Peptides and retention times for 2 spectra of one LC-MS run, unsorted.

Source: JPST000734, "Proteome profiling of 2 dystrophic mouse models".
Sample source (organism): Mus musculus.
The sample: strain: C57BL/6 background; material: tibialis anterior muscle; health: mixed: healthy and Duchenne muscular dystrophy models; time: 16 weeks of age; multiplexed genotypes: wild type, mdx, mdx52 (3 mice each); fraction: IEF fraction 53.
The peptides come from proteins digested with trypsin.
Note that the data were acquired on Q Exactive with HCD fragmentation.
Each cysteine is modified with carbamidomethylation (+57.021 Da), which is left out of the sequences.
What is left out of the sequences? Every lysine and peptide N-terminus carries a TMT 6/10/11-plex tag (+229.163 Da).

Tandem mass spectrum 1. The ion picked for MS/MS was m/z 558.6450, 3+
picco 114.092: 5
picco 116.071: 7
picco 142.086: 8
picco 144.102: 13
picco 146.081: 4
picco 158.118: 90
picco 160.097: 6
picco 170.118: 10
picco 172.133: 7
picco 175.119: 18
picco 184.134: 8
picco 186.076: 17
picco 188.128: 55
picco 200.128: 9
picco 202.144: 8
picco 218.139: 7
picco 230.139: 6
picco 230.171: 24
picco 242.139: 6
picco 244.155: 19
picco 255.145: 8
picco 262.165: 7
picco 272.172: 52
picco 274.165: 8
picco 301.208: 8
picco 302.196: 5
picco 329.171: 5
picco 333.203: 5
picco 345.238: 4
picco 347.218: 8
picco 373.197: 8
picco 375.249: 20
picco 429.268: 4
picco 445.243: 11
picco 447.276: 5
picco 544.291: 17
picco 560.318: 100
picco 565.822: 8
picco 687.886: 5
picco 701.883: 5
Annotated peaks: y1 = 175.119; y2 = 272.172; y8^2 = 565.822; b1 = 301.208; b2 = 429.268; b3 = 544.291; b9^2 = 701.883; y2-NH3 = 255.145; tag ion = 230.171
Candidates, best first:
  AQN(deam)EKGVSEPR (very strong, 98%)
Elution time: 19.7 minutes

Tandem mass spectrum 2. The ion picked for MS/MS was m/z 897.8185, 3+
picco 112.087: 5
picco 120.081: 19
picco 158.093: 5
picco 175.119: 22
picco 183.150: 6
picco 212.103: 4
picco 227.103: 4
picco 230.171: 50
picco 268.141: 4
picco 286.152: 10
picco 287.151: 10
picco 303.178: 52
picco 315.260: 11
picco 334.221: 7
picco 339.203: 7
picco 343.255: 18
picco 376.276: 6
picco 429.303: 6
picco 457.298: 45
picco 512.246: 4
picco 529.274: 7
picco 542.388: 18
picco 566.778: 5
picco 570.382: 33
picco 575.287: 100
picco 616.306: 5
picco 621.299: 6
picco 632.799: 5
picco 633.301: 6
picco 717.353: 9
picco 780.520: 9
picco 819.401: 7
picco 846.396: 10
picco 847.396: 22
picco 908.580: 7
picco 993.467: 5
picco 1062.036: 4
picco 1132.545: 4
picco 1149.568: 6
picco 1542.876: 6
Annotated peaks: y1 = 175.119; y2 = 303.178; y4 = 529.274; y5 = 616.306; y6 = 717.353; y7 = 846.396; y9 = 1149.568; y9^2 = 575.287; y10^2 = 632.799; b1 = 343.255; b2 = 457.298; b3 = 570.382; b5 = 780.520; b6 = 908.580; b12 = 1542.876; y1-NH3 = 158.093; y2-NH3 = 286.152; y4-NH3 = 512.246; y9-NH3 = 1132.545; y9-NH3^2 = 566.778; a1 = 315.260; a2 = 429.303; a3 = 542.388; PE internal = 227.103; PIQ internal = 339.203; imm. R-NH3 = 112.087; imm. F = 120.081; tag ion = 230.171; y10^2 isotope = 633.301
Candidates, best first:
  INLPIQTFSALN(deam)FRETSPEQR (very strong, 99%)
Elution time: 57.4 minutes